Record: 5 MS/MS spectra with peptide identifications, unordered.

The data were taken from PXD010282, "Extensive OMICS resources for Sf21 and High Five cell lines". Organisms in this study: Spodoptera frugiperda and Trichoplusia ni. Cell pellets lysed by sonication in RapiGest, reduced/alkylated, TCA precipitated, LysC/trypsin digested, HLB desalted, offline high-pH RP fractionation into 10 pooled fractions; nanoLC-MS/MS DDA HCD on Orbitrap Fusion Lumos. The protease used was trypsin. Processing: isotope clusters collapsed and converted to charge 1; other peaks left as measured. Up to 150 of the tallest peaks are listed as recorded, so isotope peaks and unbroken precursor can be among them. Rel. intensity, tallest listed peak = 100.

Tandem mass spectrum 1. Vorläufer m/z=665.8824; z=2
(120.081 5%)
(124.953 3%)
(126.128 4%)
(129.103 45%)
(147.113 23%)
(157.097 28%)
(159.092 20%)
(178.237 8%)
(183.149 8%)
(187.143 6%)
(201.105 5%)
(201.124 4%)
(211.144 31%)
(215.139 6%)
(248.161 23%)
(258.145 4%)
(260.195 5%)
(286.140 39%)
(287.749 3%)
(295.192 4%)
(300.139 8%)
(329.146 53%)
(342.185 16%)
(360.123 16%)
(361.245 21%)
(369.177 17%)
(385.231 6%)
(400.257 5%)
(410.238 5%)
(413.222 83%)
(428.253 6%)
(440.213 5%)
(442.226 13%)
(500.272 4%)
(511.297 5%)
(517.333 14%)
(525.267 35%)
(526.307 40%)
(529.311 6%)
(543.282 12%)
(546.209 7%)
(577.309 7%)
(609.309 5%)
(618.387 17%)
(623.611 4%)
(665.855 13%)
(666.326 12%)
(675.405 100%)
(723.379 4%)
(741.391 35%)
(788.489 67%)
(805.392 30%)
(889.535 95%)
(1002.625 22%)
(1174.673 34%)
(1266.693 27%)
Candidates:
#1 (carb)-LGDLTLGTGVITK	90%
PTMs: carbamylation on the N-terminus
Error: -0.1 ppm
Matched intensity: 58%
Stretches of unproven order: G2-D3, G9-V10
What each peak is: [(675.405, "y7"), (889.535, "y9"), (788.489, "y8"), (329.146, "b3"), (129.103, "a1"), (286.140, "int. GDL"), (525.267, "b5-H2O"), (1174.673, "y12"), (157.097, "b1"), (248.161, "y2"), (147.113, "y1"), (1002.625, "y10"), (361.245, "y3"), (618.387, "y6"), (517.333, "y5"), (442.226, "b4"), (543.282, "b5"), (215.139, "int. LT"), (187.143, "int. LT-CO"), (258.145, "int. TGV")]

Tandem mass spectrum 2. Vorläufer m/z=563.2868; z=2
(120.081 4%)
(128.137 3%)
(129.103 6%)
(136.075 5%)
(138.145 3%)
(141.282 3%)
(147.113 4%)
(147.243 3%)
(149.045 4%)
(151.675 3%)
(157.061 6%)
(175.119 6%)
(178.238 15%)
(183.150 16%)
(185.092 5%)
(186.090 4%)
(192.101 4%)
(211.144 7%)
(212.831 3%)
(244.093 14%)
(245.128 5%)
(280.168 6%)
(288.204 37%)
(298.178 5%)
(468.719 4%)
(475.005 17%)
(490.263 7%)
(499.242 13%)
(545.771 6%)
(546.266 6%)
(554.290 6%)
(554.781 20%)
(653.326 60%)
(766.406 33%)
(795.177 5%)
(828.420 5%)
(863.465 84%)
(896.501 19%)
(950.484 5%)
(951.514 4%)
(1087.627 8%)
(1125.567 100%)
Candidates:
#1 SSSPLYSDIR as its M+1 isotope	99%
PTMs: none
Matched intensity: 51%
Protein match: RNA helicase (LOC113498695, A0A7E5W267)
Protein's organism: Trichoplusia ni
Stretches of unproven order: S7-D8
What each peak is: [(863.465, "y7"), (653.326, "y5"), (288.204, "y2"), (766.406, "y6"), (183.150, "int. PL-CO"), (244.093, "b3-H2O"), (490.263, "y4"), (211.144, "int. PL"), (175.119, "y1"), (157.061, "b2-H2O"), (280.168, "int. SPL-H2O"), (136.075, "Imm-Y"), (298.178, "int. SPL"), (185.092, "int. SP")]

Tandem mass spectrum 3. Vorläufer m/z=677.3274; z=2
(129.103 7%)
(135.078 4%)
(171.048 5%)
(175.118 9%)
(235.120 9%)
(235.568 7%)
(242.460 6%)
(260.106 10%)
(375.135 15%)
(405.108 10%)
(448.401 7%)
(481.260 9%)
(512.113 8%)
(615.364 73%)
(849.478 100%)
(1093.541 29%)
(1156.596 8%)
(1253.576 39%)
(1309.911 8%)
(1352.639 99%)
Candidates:
#1 VC(cam)DEPHPMLVR as its M+1 isotope	99%
PTMs: carbamidomethylation on C2
Matched intensity: 85%
Protein match: Replication factor C subunit 2 (LOC113500325, A0A7E5W8B9)
Protein's organism: Trichoplusia ni
Stretches of unproven order: P5-H6, P7-V10
What each peak is: [(849.478, "y7"), (1352.639, "prec"), (615.364, "y5"), (1253.576, "y10"), (1093.541, "y9"), (375.135, "b3"), (260.106, "b2"), (405.108, "int. C(cam)DE"), (235.120, "int. PH"), (175.118, "y1")]

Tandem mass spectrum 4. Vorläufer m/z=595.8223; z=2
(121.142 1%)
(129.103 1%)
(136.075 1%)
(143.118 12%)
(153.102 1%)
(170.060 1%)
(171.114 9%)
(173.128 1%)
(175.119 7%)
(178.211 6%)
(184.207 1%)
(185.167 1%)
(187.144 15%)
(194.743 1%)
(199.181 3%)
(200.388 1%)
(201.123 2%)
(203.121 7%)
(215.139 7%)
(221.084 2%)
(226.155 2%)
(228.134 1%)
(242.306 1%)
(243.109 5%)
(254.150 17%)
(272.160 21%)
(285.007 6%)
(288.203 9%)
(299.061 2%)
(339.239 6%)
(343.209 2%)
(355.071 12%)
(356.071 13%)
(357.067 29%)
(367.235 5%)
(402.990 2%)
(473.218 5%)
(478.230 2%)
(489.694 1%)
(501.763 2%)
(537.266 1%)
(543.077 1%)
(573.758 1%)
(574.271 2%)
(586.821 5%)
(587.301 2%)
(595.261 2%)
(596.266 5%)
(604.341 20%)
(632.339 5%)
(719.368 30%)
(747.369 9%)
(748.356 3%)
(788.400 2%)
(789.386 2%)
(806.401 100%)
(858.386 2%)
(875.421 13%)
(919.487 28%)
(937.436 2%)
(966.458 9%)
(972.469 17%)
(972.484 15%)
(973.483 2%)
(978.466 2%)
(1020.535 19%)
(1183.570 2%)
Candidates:
#1 GLTLSN(deam)SQTIR	99%
PTMs: deamidation on N6
Error: -0.2 ppm
Matched intensity: 59%
Stretches of unproven order: G1-L2, S7-T9
What each peak is: [(806.401, "y7"), (719.368, "y6"), (919.487, "y8"), (272.160, "b3"), (604.341, "y5"), (1020.535, "y9"), (254.150, "b3-H2O"), (187.144, "int. LT-CO"), (143.118, "a2"), (288.203, "y2"), (171.114, "b2"), (175.119, "y1"), (215.139, "int. LT"), (367.235, "b4-H2O"), (586.821, "prec-H2O++"), (501.763, "y9-H2O++"), (587.301, "b6"), (201.123, "int. LS"), (173.128, "int. LS-CO"), (153.102, "b2-H2O")]

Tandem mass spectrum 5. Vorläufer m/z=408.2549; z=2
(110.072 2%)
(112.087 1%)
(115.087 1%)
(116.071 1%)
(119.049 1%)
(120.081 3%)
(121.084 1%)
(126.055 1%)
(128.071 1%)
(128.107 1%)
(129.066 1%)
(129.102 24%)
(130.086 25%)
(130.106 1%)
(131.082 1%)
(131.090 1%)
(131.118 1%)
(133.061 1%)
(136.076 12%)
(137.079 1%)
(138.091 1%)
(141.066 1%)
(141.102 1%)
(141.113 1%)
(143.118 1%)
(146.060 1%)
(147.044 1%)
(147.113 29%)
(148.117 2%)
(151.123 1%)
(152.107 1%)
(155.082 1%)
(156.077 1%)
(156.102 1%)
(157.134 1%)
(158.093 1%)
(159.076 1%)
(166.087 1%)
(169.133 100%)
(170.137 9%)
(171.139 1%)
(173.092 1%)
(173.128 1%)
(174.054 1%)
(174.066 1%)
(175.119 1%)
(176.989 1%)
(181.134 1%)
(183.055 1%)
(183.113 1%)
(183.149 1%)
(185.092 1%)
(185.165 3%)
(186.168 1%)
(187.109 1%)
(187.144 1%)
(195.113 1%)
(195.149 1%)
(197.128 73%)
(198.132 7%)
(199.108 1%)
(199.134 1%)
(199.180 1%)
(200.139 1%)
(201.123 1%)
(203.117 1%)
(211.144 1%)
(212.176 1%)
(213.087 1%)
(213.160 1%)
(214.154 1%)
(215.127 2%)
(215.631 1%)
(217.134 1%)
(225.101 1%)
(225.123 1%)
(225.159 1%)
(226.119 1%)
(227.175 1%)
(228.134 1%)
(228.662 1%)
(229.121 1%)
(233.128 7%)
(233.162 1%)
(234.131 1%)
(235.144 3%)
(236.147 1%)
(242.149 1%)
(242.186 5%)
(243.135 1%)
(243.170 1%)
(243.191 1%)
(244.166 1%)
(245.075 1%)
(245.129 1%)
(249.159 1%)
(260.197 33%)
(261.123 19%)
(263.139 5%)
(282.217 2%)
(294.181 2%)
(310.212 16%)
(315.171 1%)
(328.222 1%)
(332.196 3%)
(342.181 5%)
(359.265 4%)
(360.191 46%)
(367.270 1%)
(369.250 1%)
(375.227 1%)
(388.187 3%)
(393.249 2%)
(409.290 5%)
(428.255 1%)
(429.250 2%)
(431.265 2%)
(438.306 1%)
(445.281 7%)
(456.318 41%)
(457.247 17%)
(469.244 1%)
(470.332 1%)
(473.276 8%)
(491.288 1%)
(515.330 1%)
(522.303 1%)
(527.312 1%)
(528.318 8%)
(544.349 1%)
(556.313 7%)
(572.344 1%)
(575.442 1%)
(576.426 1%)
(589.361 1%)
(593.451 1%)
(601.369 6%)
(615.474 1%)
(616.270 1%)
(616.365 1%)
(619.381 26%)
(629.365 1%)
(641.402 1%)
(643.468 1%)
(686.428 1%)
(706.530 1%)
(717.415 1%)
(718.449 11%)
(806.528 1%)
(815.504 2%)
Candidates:
#1 PVYPVIK	99%
PTMs: none
Error: -0.0 ppm
Matched intensity: 89%
Stretches of unproven order: none
What each peak is: [(169.133, "a2"), (197.128, "b2"), (360.191, "b3"), (456.318, "y4"), (260.197, "y2"), (147.113, "y1"), (619.381, "y5"), (130.086, "y1-NH3"), (129.102, "y1-H2O"), (261.123, "int. YP"), (457.247, "b4"), (310.212, "int. PVI"), (136.076, "Imm-Y"), (718.449, "y6"), (170.137, "a2 isotope"), (473.276, "int. YPVI"), (528.318, "a5"), (556.313, "b5"), (198.132, "b2 isotope"), (233.128, "int. YP-CO"), (263.139, "int. VY"), (242.186, "y2-H2O"), (342.181, "b3-H2O"), (359.265, "y3"), (235.144, "int. VY-CO"), (332.196, "a3"), (185.165, "int. VI-CO"), (815.504, "prec"), (429.250, "a4"), (148.117, "y1 isotope"), (130.106, "y1-H2O isotope"), (131.090, "y1-NH3 isotope"), (137.079, "Imm-Y isotope"), (213.160, "int. VI"), (234.131, "int. YP-CO isotope"), (438.306, "y4-H2O"), (243.191, "y2-H2O isotope"), (186.168, "int. VI-CO isotope"), (228.662, "y4++"), (243.170, "y2-NH3"), (236.147, "int. VY-CO isotope"), (199.134, "b2 2nd isotope"), (171.139, "a2 2nd isotope")]